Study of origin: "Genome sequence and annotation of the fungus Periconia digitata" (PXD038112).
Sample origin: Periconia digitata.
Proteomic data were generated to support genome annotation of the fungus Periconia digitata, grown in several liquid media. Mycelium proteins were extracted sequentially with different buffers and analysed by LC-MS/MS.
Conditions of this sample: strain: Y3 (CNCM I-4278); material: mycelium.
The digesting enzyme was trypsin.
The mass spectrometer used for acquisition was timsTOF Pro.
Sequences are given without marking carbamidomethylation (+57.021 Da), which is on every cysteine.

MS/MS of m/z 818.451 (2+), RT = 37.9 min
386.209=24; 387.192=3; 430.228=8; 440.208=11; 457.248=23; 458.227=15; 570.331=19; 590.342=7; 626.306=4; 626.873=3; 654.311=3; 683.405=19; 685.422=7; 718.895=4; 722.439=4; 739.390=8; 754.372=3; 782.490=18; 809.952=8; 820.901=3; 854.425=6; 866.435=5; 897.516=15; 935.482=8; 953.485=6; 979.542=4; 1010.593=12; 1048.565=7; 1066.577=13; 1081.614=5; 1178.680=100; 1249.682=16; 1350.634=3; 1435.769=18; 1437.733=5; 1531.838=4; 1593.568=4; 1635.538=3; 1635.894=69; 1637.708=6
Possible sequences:
1. SLADAPALDVLIAPGGR - 99%
Modified residues: none; Molecular formula: C72H122N20O23; Theoretical neutral mass: 1634.8992 Da; Matched intensity: 84%; Backbone bonds with an ion: 11 of 16; Source protein: DJ-1/PfpI domain-containing protein (PDIGIT_LOCUS10008, A0A9W4ULL3); Protein positions: 150-166; Protein's organism: Periconia digitata; Measured neutral mass: 1634.887 Da; Residues whose order the peaks leave open: S1-L2, A3-D4, P14-R17
Peaks accounted for: 386.209 -> y4 | 457.248 -> y5 | 570.331 -> y6 | 683.405 -> y7 | 782.490 -> y8 | 897.516 -> y9 | 1010.593 -> y10 | 1081.614 -> y11 | 1178.680 -> y12 | 1435.769 -> y15 | 387.192 -> b4 | 458.227 -> b5 | 626.306 -> b7 | 739.390 -> b8 | 854.425 -> b9 | 953.485 -> b10 | 1066.577 -> b11 | 1531.838 -> y16-NH3 | 440.208 -> b5-H2O | 935.482 -> b10-H2O | 1048.565 -> b11-H2O | 430.228 -> a5 | 809.952 -> prec-NH3^2 | 1635.894 -> prec